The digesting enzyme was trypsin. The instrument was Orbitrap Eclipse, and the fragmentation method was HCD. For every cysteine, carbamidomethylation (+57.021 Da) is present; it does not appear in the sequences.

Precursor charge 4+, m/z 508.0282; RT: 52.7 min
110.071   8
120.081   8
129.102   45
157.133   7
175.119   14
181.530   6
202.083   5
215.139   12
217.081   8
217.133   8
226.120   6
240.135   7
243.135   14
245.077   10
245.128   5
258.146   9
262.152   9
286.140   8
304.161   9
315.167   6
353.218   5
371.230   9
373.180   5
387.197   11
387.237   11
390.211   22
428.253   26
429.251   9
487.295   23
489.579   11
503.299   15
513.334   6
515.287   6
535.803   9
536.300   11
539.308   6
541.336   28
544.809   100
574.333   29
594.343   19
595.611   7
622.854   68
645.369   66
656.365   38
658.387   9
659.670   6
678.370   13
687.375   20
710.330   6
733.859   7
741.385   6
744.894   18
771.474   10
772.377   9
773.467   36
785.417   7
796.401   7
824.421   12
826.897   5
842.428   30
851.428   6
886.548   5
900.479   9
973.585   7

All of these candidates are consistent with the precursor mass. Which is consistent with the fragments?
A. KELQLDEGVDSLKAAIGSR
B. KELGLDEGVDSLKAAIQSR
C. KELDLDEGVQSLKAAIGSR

B
b and y ions matched to peaks: 6 for A, 22 for B and 7 for C.

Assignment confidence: very high
Identified fragments: 175.119 [y1] | 215.139 [internal-EL-CO] | 217.081 [internal-DE-CO] | 240.135 [b2-H2O] | 243.135 [internal-EL] | 245.077 [internal-DE] | 245.128 [y2-NH3] | 258.146 [b2] | 262.152 [y2] | 286.140 [internal-GLD] | 353.218 [b3-H2O] | 371.230 [b3] | 387.237 [y7²⁺] | 390.211 [y3] | 428.253 [b4] | 487.295 [y9²⁺] | 503.299 [y4] | 535.803 [y10-H2O²⁺] | 536.300 [y10-NH3²⁺] | 541.336 [b5] | 544.809 [y10²⁺] | 574.333 [y5] | 594.343 [y11²⁺] | 622.854 [y12²⁺] | 645.369 [y6] | 656.365 [b6] | 678.370 [y13-H2O²⁺] | 687.375 [y13²⁺] | 744.894 [y14²⁺] | 773.467 [y7] | 824.421 [b8-H2O] | 842.428 [b8] | 886.548 [y8] | 973.585 [y9]